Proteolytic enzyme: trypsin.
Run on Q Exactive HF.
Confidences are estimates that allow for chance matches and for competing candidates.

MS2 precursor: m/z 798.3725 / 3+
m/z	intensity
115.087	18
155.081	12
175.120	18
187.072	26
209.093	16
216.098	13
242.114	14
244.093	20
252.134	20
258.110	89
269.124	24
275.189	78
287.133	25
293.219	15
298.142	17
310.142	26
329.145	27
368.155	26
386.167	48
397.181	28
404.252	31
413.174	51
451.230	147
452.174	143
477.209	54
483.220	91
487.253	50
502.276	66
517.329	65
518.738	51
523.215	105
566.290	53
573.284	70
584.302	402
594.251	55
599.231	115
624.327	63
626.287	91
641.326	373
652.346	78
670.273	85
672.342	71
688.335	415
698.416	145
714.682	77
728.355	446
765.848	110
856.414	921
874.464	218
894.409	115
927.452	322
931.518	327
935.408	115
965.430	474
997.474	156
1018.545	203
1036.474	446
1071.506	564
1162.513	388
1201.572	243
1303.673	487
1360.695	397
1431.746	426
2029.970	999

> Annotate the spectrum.
487.253 = y5, 584.302 = y6, 641.326 = y7, 728.355 = y8, 856.414 = y10, 927.452 = y11, 1071.506 = y13, 209.093 = b2, 452.174 = b5, 523.215 = b6, 594.251 = b7, 965.430 = b11, 483.220 = b11++, 1036.474 = b12, 518.738 = b12++, 626.287 = b15++, 566.290 = y6-H2O, 1162.513 = b14-H2O, 252.134 = a3, 155.081 = internal-GP, 187.072 = internal-AD, 216.098 = internal-ASG, 242.114 = internal-SGP, 244.093 = internal-ADG, 258.110 = internal-AAD, 287.133 = internal-GAAS, 310.142 = internal-PPD

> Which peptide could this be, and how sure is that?
1) (pyro)-QPADGAADKGAASGAAGSAGASGPPDGAK	99%